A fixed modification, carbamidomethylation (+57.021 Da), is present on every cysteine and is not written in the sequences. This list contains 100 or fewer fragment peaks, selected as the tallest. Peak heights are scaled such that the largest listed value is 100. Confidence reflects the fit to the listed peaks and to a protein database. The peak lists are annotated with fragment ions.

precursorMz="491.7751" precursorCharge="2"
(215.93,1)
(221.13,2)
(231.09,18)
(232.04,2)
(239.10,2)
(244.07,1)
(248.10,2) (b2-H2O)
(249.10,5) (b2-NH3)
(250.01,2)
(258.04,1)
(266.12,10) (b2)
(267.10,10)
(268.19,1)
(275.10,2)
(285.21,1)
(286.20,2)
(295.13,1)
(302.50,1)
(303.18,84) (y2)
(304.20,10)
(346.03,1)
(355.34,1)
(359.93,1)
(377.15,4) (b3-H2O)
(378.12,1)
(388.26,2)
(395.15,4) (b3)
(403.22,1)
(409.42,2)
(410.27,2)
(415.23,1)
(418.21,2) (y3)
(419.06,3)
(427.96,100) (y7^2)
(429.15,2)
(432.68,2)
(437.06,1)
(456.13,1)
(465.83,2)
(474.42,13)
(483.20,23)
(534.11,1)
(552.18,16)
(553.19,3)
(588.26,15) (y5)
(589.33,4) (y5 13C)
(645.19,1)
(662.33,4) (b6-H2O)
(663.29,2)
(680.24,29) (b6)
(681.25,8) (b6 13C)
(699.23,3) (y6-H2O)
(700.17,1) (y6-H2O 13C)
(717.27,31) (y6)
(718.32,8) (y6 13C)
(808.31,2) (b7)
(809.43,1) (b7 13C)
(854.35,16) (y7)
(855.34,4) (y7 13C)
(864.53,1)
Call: KHEGIDKR [firm, 99%]
Modifications: none
Precursor mass error: +0.1 ppm
Bond coverage: 6 of 7
Species: Bacillus subtilis
Observed mass: 981.536 Da

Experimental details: This sample is of Bacillus subtilis subsp. subtilis NCIB 3610 = ATCC 6051 = DSM 10 origin. Conditions of this sample: strain: NCIB 3610; material: pellicle biofilm cells; time: 28 h. The sample was digested using trypsin. The fragmentation method was HCD. The fragment scans are low resolution (about ±0.5 m/z).